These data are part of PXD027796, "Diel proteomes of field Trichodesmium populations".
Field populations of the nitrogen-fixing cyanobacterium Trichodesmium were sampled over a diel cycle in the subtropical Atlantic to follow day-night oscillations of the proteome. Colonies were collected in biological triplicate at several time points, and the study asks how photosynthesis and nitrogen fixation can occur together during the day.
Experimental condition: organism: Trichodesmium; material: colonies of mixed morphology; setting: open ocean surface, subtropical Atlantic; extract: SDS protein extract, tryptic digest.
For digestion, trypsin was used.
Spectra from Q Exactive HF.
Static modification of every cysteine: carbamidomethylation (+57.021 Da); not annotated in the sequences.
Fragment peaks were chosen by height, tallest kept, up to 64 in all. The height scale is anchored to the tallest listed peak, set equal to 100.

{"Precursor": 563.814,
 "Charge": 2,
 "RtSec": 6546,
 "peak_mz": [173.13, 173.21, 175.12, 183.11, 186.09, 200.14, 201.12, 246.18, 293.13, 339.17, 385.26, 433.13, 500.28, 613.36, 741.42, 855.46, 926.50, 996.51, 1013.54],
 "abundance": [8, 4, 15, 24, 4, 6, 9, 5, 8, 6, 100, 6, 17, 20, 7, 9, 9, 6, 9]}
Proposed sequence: LSANQLDPIR 99%
Modifications: none
Molecular formula: C48H83N15O16
Share of listed intensity explained: 88%
Bonds covered: 8 of 9
Observed mass: 1125.613 Da
Stretches of unproven order: P8-I9
Peak annotations: 175.12 [y(1)] | 385.26 [y(3)] | 500.28 [y(4)] | 613.36 [y(5)] | 741.42 [y(6)] | 855.46 [y(7)] | 926.50 [y(8)] | 1013.54 [y(9)] | 201.12 [b(2)] | 996.51 [y(9)-NH3] | 183.11 [b(2)-H2O] | 173.13 [a(2)] | 186.09 [internal AN]